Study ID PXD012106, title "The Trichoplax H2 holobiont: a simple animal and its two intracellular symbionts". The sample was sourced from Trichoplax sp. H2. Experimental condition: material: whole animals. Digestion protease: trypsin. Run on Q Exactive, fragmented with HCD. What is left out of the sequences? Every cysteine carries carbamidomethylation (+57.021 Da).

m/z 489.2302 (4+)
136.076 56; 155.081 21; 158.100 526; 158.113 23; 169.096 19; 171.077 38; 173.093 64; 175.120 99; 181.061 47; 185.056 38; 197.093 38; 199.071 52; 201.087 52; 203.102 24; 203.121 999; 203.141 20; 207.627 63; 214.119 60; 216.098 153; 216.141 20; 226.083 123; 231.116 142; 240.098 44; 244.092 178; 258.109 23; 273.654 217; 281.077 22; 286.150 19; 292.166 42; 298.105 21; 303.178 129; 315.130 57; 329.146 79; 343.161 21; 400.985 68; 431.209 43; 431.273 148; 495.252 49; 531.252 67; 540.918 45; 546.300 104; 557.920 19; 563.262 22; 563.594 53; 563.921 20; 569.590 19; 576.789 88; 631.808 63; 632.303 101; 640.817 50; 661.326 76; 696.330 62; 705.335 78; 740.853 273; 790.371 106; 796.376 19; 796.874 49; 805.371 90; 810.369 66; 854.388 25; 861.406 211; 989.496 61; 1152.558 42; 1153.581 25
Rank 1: MVNEAEQYKAEDDKQR
Posterior probability: 0.99
PTMs: none
Calculated mass: 1952.8898 Da
Mass error: +1.0 ppm
Share of listed intensity explained: 77%
Bond coverage: 14 of 15
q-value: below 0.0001
Neutral mass: 1952.892 Da
Ion assignments:
  203.121 a2
  740.853 y12++
  273.654 y4++
  861.406 y7
  244.092 int(NE)
  216.098 int(NE-CO)
  431.273 y3
  231.116 b2
  303.178 y2
  226.083 int(NE-H2O)
  790.371 y6
  546.300 y4
  632.303 y10-NH3++
  175.120 y1
  805.371 y13++
  576.789 y9++
  329.146 int(AEQ)
  705.335 y11++
  661.326 y5
  173.093 int(EA-CO)
  207.627 y3-NH3++
  631.808 y10-H2O++
  696.330 y11-H2O++
  989.496 y8
  214.119 int(VN)
  315.130 int(NEA)
  136.076 imm Y
  201.087 int(EA)
  640.817 y10++
  796.874 y13-NH3++
  495.252 y8++
  240.098 int(EQ-H2O)
  431.209 y7++
  1152.558 y9
  292.166 int(YK)
  258.109 int(EQ)
  343.161 int(VNE)
  216.141 y3++
  286.150 y2-NH3
  796.376 y13-H2O++